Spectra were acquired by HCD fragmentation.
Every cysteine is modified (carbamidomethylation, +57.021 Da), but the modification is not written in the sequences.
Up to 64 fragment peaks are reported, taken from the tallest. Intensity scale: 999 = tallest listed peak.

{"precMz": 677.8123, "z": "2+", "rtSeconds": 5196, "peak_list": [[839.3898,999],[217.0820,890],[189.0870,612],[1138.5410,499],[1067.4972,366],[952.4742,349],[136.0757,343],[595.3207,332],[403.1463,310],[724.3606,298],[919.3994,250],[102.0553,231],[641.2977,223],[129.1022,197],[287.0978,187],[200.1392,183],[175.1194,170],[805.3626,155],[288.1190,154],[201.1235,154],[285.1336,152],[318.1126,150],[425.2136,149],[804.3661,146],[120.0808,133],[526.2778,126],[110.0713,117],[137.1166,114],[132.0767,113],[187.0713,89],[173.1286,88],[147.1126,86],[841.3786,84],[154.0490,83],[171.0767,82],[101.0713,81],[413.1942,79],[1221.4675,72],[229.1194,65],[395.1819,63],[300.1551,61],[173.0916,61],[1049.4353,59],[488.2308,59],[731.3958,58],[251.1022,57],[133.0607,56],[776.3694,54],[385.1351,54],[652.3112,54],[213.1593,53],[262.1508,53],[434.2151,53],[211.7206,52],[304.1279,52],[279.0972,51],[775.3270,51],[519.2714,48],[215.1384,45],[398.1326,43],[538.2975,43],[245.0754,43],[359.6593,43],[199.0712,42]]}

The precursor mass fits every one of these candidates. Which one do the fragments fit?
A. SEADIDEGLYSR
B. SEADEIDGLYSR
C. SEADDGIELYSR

Answer: A, SEADIDEGLYSR.

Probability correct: 99%
Explained peaks:
175.1194: y1 +R
262.1508: y2 +S
425.2136: y3 +Y
538.2975: y4 +L
595.3207: y5 +G
724.3606: y6 +E
839.3898: y7 +D
952.4742: y8 +I
1067.4972: y9 +D
1138.5410: y10 +A
217.0820: b2 +SE
288.1190: b3 +A
403.1463: b4 +D
199.0712: b2-H2O
385.1351: b4-H2O
189.0870: a2
187.0713: AD internal
201.1235: DI-CO internal
229.1194: DI internal
245.0754: DE internal
251.1022: YS internal
300.1551: ADI internal
102.0553: immonium E
136.0757: immonium Y